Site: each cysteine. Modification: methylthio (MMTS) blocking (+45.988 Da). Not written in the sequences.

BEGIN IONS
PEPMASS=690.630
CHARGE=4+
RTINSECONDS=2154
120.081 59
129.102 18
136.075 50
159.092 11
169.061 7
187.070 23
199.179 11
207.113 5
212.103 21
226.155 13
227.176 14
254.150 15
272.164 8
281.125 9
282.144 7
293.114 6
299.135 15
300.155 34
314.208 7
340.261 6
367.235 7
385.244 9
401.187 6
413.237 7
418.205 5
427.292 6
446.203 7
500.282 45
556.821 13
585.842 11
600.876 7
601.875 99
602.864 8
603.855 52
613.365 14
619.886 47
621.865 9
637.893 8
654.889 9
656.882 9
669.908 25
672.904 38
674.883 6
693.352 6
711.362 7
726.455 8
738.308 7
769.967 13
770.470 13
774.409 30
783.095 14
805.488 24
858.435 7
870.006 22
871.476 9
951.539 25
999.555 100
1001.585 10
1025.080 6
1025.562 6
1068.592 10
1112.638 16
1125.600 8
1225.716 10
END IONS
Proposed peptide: EGILPNSFYEASIILIPKPGRDTTK, probability 99%
Modified residues: none; Molecular formula: C126H203N31O38; Theoretical neutral mass: 2758.4905 Da; Intensity explained: 67%; Cleavages seen: 16 of 24; Source protein: LINE-1 retrotransposable element ORF2 protein (O00370); Residues: 502-526; Observed mass: 2758.491 Da
Matched peaks: 774.409 (y7), 999.555 (y9), 500.282 (y9^2), 1112.638 (y10), 556.821 (y10^2), 1225.716 (y11), 613.365 (y11^2), 669.908 (y12^2), 726.455 (y13^2), 769.967 (y14^2), 805.488 (y15^2), 870.006 (y16^2), 951.539 (y17^2), 1025.080 (y18^2), 1068.592 (y19^2), 1125.600 (y20^2), 783.095 (y21^3), 187.070 (b2), 300.155 (b3), 413.237 (b4), 711.362 (b7), 858.435 (b8), 129.102 (y1-18), 169.061 (b2-18), 282.144 (b3-18), 693.352 (b7-18), 272.164 (a3), 385.244 (a4), 199.179 (int(IL-28)), 212.103 (int(PN)), 226.155 (int(PK)), 227.176 (int(IL)), 281.125 (int(PNS-18)), 293.114 (int(YE)), 299.135 (int(PNS)), 314.208 (int(SII)), 340.261 (int(IIL)), 427.292 (int(SIIL)), 446.203 (int(PNSF)), 738.308 (int(PNSFYE)), 120.081 (immonium F), 136.075 (immonium Y), 770.470 (y14^2+i)

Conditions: The biological source of the sample is Homo sapiens. Experimental condition: material: purified full-length ORF2p protein; treatment: BS3 cross-linker. Digestion was done with trypsin. The measurements used Orbitrap Exploris 480 as the mass spectrometer and HCD for fragmentation.